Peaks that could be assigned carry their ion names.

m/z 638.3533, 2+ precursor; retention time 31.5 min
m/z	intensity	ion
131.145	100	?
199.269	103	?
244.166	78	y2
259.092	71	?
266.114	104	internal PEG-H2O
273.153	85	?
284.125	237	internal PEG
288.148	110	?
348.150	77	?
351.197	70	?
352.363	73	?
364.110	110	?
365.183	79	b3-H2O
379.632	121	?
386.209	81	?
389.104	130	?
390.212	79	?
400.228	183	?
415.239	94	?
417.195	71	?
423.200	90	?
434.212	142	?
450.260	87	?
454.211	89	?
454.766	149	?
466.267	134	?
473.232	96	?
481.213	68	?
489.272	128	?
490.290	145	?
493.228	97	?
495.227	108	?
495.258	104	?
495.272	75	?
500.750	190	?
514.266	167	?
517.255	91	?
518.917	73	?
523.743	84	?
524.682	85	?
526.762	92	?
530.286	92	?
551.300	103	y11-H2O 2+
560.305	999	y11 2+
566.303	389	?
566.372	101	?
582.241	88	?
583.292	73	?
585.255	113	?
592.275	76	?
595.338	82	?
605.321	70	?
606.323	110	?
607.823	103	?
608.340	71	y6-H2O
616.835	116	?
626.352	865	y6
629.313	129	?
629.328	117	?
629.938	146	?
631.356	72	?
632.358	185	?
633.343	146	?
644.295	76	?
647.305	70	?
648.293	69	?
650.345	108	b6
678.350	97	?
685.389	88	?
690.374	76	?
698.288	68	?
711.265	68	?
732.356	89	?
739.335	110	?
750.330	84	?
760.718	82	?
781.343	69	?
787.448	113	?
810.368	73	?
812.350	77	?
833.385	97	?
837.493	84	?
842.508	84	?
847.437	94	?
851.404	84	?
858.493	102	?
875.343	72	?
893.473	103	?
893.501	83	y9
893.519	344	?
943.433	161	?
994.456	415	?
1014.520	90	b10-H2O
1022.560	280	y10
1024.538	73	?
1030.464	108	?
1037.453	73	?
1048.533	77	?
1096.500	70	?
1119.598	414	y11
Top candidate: [Carbamidomethyl]-VPEGPIPPSTPK
Confidence: tentative, 40%

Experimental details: The biological source of the sample is Homo sapiens. The sample: strain: FreeStyle 293-F; material: cells; treatment: vehicle (DMSO); time: 10 min. Cleaved with trypsin.